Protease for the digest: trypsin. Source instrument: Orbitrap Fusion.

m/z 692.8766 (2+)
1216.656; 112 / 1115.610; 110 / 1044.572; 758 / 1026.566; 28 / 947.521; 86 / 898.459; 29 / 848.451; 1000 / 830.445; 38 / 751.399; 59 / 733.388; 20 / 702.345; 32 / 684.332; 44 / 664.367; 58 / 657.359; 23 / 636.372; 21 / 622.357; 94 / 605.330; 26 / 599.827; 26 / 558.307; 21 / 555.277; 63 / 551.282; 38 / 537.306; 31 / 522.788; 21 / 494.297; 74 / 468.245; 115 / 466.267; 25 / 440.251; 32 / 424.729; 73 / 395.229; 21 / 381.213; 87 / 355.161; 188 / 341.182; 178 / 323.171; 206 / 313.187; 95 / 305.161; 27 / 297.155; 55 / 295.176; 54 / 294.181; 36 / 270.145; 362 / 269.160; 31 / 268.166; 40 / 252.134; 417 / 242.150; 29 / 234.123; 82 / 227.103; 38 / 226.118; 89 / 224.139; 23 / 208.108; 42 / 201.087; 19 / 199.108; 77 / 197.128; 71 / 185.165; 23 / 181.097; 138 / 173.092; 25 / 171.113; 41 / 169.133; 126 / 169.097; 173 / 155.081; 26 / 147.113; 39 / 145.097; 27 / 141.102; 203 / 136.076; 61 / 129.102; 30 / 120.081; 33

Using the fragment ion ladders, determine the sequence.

For the precursor at m/z 692.8766 in charge state 2+, the neutral mass is 1383.739 Da.

In the y series, reading runs from the C-terminus and begins at water plus a proton (19.018):
y1 147.113: +128.095 = K
y2 294.181: +147.068 = F
y3 381.213: +87.032 = S
y4 494.297: +113.084 = L/I
y5 622.357: +128.060 = Q
y6 751.399: +129.042 = E
y7 848.451: +97.052 = P
y8 947.521: +99.070 = V
y9 1044.572: +97.051 = P
y10 1115.610: +71.038 = A
y11 1216.656: +101.046 = T
MH+ exceeds the last y ion by 168.09, corresponding to a gap that fits A + P (order open)

Starting from a proton (1.007), the b series reads from the N-terminus:
b2 169.097: +168.090 = a gap that fits A + P (order open)
b3 270.145: +101.048 = T
b4 341.182: +71.037 = A
b6 537.306: +196.124 = a gap that fits P + V (order open)

From these steps alone: <168.090>TAPVPEQLSFK. L is written for L/I.

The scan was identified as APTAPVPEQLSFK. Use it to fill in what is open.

168.090 Da is AP, whose residues add up to 168.090.
The whole peptide comes to 1383.740 Da, against 1383.739 measured.

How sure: confident, 99%
Fragment annotation: 120.08 [F immonium], 129.10 [y1-H2O], 141.10 [a2], 145.10 [internal TA-CO], 147.11 [y1], 155.08 [internal TA-H2O], 169.10 [b2], 169.13 [internal PV-CO], 171.11 [internal PT-CO], 173.09 [internal TA], 181.10 [internal PT-H2O], 197.13 [internal PV], 199.11 [internal PT], 227.10 [internal PE], 242.15 [a3], 252.13 [b3-H2O], 268.17 [internal APV], 270.15 [b3], 294.18 [y2], 313.19 [a4], 323.17 [b4-H2O], 341.18 [b4], 355.16 [internal PEQ], 381.21 [y3], 424.73 [y7²⁺], 466.27 [internal PTAPV], 468.25 [internal PEQL], 494.30 [y4], 522.79 [y9²⁺], 537.31 [b6], 551.28 [internal PVPEQ], 555.28 [internal PEQLS], 558.31 [y10²⁺], 599.83 [y11-H2O²⁺], 605.33 [y5-NH3], 622.36 [y5], 657.36 [y12²⁺], 664.37 [internal PVPEQL], 702.35 [internal PEQLSF], 733.39 [y6-H2O], 751.40 [y6], 830.45 [y7-H2O], 848.45 [y7], 947.52 [y8], 1026.57 [y9-H2O], 1044.57 [y9], 1115.61 [y10], 1216.66 [y11]